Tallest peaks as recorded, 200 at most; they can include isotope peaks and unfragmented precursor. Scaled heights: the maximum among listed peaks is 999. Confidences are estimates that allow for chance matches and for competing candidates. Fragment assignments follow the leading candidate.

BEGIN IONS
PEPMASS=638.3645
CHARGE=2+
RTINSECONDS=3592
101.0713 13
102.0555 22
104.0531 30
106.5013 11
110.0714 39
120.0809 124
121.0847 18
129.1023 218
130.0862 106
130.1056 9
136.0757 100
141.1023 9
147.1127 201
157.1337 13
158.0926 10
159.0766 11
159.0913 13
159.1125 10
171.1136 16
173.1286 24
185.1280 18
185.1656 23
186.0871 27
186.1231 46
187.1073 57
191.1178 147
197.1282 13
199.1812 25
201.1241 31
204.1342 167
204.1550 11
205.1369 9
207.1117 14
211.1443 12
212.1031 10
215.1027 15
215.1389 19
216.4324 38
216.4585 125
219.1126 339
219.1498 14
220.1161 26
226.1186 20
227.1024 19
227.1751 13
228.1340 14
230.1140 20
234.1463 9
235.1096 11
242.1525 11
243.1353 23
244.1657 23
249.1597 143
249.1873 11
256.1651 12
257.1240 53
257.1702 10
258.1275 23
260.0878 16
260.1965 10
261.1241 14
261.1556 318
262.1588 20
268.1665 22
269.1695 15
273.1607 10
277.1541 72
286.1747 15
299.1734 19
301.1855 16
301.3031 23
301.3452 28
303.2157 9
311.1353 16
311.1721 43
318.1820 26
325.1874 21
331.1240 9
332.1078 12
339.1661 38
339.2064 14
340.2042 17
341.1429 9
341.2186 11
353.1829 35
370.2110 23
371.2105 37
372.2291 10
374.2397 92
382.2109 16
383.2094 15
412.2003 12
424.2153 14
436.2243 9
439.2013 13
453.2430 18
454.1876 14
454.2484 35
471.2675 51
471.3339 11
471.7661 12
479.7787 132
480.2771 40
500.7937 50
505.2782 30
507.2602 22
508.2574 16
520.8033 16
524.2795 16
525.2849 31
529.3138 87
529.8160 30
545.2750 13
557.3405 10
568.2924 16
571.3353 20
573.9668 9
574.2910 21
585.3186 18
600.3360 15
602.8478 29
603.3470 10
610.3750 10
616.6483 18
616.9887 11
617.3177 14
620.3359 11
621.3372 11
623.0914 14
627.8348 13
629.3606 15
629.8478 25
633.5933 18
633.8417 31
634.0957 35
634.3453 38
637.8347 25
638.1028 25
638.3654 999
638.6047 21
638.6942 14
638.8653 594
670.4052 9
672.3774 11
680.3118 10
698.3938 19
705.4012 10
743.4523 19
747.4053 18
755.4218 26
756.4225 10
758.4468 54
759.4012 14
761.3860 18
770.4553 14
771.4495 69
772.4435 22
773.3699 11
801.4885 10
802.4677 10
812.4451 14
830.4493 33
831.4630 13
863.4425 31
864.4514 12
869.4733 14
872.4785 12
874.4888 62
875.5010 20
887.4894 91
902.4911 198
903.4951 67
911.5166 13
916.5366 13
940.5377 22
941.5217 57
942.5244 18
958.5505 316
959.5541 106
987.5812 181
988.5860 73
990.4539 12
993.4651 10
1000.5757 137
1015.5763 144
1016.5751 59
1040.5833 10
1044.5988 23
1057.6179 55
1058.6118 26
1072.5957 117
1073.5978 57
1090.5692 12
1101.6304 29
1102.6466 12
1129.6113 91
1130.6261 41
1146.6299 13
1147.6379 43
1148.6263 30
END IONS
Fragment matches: 147.1127 is y1+ +K; 204.1342 is y2+ +G; 261.1556 is y3+ +G; 374.2397 is y4+ +I; 505.2782 is y5+ +M; 705.4012 is y7+ +TV; 958.5505 is y9+ +PR; 479.7787 is y9++; 1057.6179 is y10+ +V; 529.3138 is y10++; 602.8478 is y11++ +F; 219.1126 is b2+ +AF; 318.1820 is b3+ +V; 571.3353 is b5+ +PR; 672.3774 is b6+ +T; 771.4495 is b7+ +V; 902.4911 is b8+ +M; 1015.5763 is b9+ +I; 1072.5957 is b10+ +G; 1129.6113 is b11+ +G; 129.1023 is y1-H2O+; 130.0862 is y1-NH3+; 186.1231 is y2-H2O+; 187.1073 is y2-NH3+; 940.5377 is y9-H2O+; 941.5217 is y9-NH3+; 471.2675 is y9-NH3++; 1040.5833 is y10-NH3+; 520.8033 is y10-NH3++; 191.1178 is a2+; 743.4523 is a7+; 987.5812 is a9+; 1044.5988 is a10+; 1101.6304 is a11+; 629.3606 is prec-H2O++; 629.8478 is prec-NH3++; 638.3654 is prec++; 171.1136 is internal-IG; 173.1286 is internal-TV-CO; 197.1282 is internal-VP; 201.1241 is internal-TV; 228.1340 is internal-IGG; 585.3186 is internal-PRTVM; 104.0531 is M immonium; 120.0809 is F immonium; 121.0847 is F immonium isotope; 130.1056 is y1-H2O+ isotope; 205.1369 is y2+ isotope; 220.1161 is b2+ isotope; 262.1588 is y3+ isotope; 471.7661 is y9-NH3++ isotope; 480.2771 is y9++ isotope; 529.8160 is y10++ isotope; 603.3470 is y11++ isotope; 638.8653 is prec++ isotope; 903.4951 is b8+ isotope; 942.5244 is y9-NH3+ isotope; 959.5541 is y9+ isotope; 988.5860 is a9+ isotope; 1016.5751 is b9+ isotope; 1058.6118 is y10+ isotope; 1073.5978 is b10+ isotope
Putative IDs:
- AFVPRTVMIGGK [very strong]
Modifications: none; Chemical formula: C58H98N16O14S; Precursor mass error: -1.9 ppm; Matched intensity: 65%; Bonds covered: 10 of 11; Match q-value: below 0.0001; Protein match: Glycogen phosphorylase, brain form (Pygb, Q8CI94); Protein positions: 598-609; Taxon: Mus musculus; Neutral mass: 1274.714 Da; Residues the ladder does not order: P4-R5
Apparently also in the isolation window: YIIEELNVRK [z=2] - 277.1541 is b2+; 303.2157 is y2+; 758.4468 is y6+; 887.4894 is y7+; 1000.5757 is y8+; 1130.6261 is b9+

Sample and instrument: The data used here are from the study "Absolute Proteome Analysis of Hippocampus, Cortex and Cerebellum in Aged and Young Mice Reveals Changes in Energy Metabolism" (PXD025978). Sample source (organism): Mus musculus. Experimental condition: strain: C57BL/10J; extract: SDS lysate, MED FASP LysC and trypsin digest. The protein sample was treated with trypsin for digestion. The mass spectrometer used was Q Exactive HF, with HCD as the fragmentation method.